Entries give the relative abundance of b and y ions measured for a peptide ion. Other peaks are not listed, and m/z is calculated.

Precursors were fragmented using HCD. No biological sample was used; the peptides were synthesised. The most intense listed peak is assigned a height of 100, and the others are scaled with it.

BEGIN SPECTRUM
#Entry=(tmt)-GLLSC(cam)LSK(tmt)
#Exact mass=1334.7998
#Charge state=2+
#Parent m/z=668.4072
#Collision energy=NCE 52
Ion m/z  Rel. Int.  ion
287.192  100  b1
376.276  14  y1
400.276  60  b2
463.308  12  y2
513.360  19  b3
576.392  3  y3
600.392  10  b4
736.422  1  y4
760.422  4  b5
823.455  2  y5
END SPECTRUM

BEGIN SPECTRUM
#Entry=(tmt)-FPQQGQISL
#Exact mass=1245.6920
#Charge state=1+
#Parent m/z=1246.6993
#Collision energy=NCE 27
Ion m/z  Rel. Int.  ion
377.239  39  b1
474.291  3  b2
602.350  18  b3
645.357  6  y6
730.409  29  b4
773.415  1  y7
787.430  11  b5
870.468  100  y8
915.489  41  b6
1028.573  50  b7
1115.605  21  b8
END SPECTRUM

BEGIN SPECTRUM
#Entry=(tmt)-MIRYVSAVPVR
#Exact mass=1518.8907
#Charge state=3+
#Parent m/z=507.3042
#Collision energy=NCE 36
Ion m/z  Rel. Int.  ion
175.119  100  y1
186.124  4  y3²⁺
271.176  2  y5²⁺
274.187  9  y2
315.702  22  b3²⁺
361.211  9  b1
371.240  26  y3
397.233  3  b4²⁺
470.309  9  y4
474.295  12  b2
490.283  10  b6²⁺
525.802  44  b7²⁺
541.346  12  y5
575.336  73  b8²⁺
580.351  6  y10²⁺
623.863  20  b9²⁺
628.378  38  y6
630.396  4  b3
673.397  22  b10²⁺
727.446  12  y7
890.509  8  y8
1050.597  6  b7
1149.665  7  b8
END SPECTRUM

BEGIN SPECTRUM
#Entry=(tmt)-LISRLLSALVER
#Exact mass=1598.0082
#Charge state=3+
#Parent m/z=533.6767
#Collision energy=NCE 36
Ion m/z  Rel. Int.  ion
175.119  100  y1
343.254  12  b1
350.239  50  b4²⁺
403.230  12  y3
456.338  25  b2
506.839  6  b7²⁺
516.314  19  y4
542.358  44  b8²⁺
543.370  12  b3
587.351  25  y5
598.900  88  b9²⁺
628.888  19  y11²⁺
648.434  56  b10²⁺
674.383  62  y6
699.471  12  b4
712.956  81  b11²⁺
787.467  19  y7
900.551  19  y8
END SPECTRUM

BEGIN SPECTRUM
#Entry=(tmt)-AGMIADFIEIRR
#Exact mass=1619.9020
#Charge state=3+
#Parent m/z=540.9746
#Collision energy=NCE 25
Ion m/z  Rel. Int.  ion
120.081  5  imm. F
175.119  16  y1
222.656  16  y3²⁺
301.207  2  b1
343.719  2  y5²⁺
417.253  100  y6²⁺
444.304  3  y3
474.767  3  y7²⁺
489.269  5  b3
573.347  7  y4
602.353  5  b4
660.858  4  y11²⁺
723.902  22  b11²⁺
788.417  41  b6
935.486  6  b7
1177.612  3  b9
END SPECTRUM